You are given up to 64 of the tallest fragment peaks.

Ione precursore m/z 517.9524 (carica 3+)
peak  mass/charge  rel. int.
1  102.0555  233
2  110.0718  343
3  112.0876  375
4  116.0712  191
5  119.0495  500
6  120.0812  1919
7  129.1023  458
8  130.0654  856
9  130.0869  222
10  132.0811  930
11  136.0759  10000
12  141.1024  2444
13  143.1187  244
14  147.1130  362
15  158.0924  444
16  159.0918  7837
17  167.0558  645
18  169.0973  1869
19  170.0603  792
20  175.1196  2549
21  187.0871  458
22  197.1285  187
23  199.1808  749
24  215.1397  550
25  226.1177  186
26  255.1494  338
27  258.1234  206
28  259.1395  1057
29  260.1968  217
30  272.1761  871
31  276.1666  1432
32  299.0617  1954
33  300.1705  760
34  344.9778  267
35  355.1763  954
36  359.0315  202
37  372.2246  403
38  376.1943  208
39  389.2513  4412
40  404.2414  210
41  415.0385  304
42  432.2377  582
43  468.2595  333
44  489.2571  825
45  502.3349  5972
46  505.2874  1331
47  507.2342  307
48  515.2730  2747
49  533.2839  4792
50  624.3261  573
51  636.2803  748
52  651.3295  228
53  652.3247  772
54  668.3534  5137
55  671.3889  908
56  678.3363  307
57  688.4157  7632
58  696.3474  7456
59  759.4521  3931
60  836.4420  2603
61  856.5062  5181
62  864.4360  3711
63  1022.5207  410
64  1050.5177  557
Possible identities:
- RFGATYPAWLITR, 0.99
Chemical formula: C74H110N20O17
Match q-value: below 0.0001
Peak labels:
175.1196 y(1) +R
276.1666 y(2) +T
389.2513 y(3) +I
502.3349 y(4) +L
688.4157 y(5) +W
759.4521 y(6) +A
856.5062 y(7) +P
432.2377 b(4)
533.2839 b(5) +T
696.3474 b(6) +Y
864.4360 b(8) +PA
1050.5177 b(9) +W
158.0924 y(1)-NH3
259.1395 y(2)-NH3
372.2246 y(3)-NH3
671.3889 y(5)-NH3
515.2730 b(5)-H2O
678.3363 b(6)-H2O
404.2414 a(4)
505.2874 a(5)
668.3534 a(6)
836.4420 a(8)
1022.5207 a(9)
141.1024 internal-PA-CO
169.0973 internal-PA
197.1285 internal-IT-H2O
215.1397 internal-IT
258.1234 internal-AW
272.1761 internal-WL-CO
300.1705 internal-WL
355.1763 internal-PAW
468.2595 internal-PAWL
112.0876 immonium R-NH3
120.0812 immonium F
136.0759 immonium Y
159.0918 immonium W

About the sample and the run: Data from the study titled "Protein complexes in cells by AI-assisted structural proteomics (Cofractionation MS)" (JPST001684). Sample source (organism): Bacillus subtilis subsp. subtilis str. 168. The study maps protein–protein interactions in Bacillus subtilis by combining in-cell crosslinking MS, co-fractionation MS and AlphaFold-Multimer structure prediction. In this co-fractionation dataset, lysates of cells crosslinked in vivo with DSSO and of untreated cells (three replicates each) were separated by size exclusion chromatography and fractions analysed by label-free LC-MS/MS to compare co-elution profiles. Sample conditions: strain: 168. Digestion protease: trypsin. MS instrument: Q Exactive.